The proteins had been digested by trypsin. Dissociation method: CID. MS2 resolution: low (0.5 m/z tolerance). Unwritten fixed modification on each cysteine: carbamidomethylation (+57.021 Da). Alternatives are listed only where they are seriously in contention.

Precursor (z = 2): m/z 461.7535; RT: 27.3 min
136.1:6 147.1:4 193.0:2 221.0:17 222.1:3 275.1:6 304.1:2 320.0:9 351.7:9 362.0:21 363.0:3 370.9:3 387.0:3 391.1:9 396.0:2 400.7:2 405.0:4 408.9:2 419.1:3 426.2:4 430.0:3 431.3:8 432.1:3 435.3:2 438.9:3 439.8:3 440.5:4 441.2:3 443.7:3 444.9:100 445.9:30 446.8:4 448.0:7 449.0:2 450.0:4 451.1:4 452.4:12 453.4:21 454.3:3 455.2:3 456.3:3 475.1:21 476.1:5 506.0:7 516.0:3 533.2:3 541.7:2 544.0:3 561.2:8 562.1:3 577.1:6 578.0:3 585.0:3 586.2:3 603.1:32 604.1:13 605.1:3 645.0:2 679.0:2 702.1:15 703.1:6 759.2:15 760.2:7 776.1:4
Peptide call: YGVQLSQK - near certain, 99%
Modified residues: none; Calculated monoisotopic mass: 921.4920 Da; Mass error: +0.5 ppm; Intensity explained: 43%; Bond coverage: 6 of 7; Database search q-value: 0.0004; Neutral mass: 921.492 Da; Residues the ladder does not order: Y1-G2
Fragment annotation:
147.1 → y1
193.0 → a2
221.0 → b2
275.1 → y2
320.0 → b3
351.7 → y6^2
362.0 → y3
363.0 → y3 13C
430.0 → b4-18
448.0 → b4
449.0 → b4 13C
452.4 → prec-18^2
475.1 → y4
476.1 → y4 13C
561.2 → b5
562.1 → b5 13C
586.2 → y5-17
603.1 → y5
604.1 → y5 13C
702.1 → y6
703.1 → y6 13C
759.2 → y7 or b7-17